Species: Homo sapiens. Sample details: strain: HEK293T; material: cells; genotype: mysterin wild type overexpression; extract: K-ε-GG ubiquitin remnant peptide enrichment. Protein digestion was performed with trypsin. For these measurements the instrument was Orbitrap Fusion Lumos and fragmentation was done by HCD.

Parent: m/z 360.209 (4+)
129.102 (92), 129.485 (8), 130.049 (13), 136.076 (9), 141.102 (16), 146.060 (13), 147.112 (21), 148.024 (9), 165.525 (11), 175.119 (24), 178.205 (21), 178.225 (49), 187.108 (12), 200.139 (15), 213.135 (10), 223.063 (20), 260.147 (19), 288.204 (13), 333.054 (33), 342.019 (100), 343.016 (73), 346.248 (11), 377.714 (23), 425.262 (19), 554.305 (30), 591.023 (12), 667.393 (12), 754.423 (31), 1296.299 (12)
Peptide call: AKLEK[GG]SLEHLR
Confidence: 0.90
Close rivals: AK[GG]LEKSLEHLR 0.05
Chemical formula: C62H108N20O19
Backbone bonds with an ion: 7 of 10
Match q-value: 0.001
Species: Homo sapiens
Identified fragments (best match):
175.119,y1
288.204,y2
425.262,y3
213.135,y3^2
554.305,y4
667.393,y5
754.423,y6
377.714,y6^2
200.139,b2